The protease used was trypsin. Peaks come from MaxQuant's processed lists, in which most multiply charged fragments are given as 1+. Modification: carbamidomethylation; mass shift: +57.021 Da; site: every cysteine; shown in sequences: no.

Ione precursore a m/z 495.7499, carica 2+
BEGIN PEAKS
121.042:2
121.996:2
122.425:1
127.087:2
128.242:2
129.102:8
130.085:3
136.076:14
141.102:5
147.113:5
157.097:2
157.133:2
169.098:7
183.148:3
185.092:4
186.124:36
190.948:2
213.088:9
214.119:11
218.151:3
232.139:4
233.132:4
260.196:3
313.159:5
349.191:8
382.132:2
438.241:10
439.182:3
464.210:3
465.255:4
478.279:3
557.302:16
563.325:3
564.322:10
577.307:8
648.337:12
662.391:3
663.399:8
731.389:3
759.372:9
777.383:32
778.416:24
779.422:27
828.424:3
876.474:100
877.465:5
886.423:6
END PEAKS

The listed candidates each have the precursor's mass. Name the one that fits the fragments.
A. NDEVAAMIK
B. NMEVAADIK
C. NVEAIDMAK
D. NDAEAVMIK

The answer is C, NVEAIDMAK.

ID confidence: confident
Peak assignments: 147.113 y1, 218.151 y2, 349.191 y3, 464.210 y4, 577.307 y5, 648.337 y6, 777.383 y7, 214.119 b2, 129.102 y1-H2O, 130.085 y1-NH3, 759.372 y7-H2O, 186.124 a2